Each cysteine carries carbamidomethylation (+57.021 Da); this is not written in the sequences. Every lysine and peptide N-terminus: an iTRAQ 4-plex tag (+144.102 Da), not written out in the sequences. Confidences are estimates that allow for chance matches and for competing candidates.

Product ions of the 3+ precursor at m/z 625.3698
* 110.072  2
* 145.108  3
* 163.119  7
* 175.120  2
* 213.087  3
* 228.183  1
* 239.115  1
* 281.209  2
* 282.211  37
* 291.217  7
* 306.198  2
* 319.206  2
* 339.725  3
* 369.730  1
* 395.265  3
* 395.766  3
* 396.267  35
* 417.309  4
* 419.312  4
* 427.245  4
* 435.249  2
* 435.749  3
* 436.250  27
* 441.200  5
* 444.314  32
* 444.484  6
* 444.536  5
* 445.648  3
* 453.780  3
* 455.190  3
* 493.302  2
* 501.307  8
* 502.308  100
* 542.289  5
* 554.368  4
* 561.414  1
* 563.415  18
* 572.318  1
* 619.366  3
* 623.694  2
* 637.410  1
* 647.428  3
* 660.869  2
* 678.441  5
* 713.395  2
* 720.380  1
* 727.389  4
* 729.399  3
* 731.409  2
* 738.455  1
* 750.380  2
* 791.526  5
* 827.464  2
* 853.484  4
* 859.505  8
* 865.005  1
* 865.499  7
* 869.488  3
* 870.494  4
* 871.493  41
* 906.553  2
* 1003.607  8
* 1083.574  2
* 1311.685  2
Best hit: KHTTDPDIDKK (good, 90%)
Modified residues: only the fixed ones
Elemental formula: C71[13C]12H140N20[15N]4O24
Calculated monoisotopic mass: 1873.0756 Da
Matched intensity: 74%
Bond coverage: 8 of 10
Protein match: Serine/threonine-protein kinase RIO1 (RIOK1, Q9BRS2)
Protein positions: 522-532
Taxon: Homo sapiens
Stretches of unproven order: T3-D5
Fragment ions:
m/z 291.217: y1 +K
m/z 563.415: y2 +K
m/z 282.211: y2 2+
m/z 678.441: y3 +D
m/z 339.725: y3 2+
m/z 791.526: y4 +I
m/z 396.267: y4 2+
m/z 906.553: y5 +D
m/z 453.780: y5 2+
m/z 1003.607: y6 +P
m/z 502.308: y6 2+
m/z 660.869: y9 2+ +TTD
m/z 729.399: y10 2+ +H
m/z 417.309: b1 +K
m/z 554.368: b2 +H
m/z 871.493: b5 +TTD
m/z 436.250: b5 2+
m/z 1083.574: b7 +PD
m/z 542.289: b7 2+
m/z 1311.685: b9 +ID
m/z 493.302: y6-H2O 2+
m/z 637.410: b3-H2O
m/z 319.206: b3-H2O 2+
m/z 738.455: b4-H2O
m/z 369.730: b4-H2O 2+
m/z 853.484: b5-H2O
m/z 427.245: b5-H2O 2+
m/z 619.366: prec-H2O 3+
m/z 213.087: internal-DP
m/z 239.115: internal-HT
m/z 441.200: internal-DPDI
m/z 455.190: internal-HTTD
m/z 713.395: internal-PDIDK
m/z 110.072: Imm-H
m/z 145.108: intact tag

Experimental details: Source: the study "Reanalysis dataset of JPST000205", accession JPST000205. Origin (species): Homo sapiens. The sample: strain: HCT116; material: cells; health: colorectal cancer; itraq mix: metastatic clone (116, 117) vs non-metastatic parent clone (114, 115). Digestion: trypsin. Instrument used: LTQ Orbitrap Velos.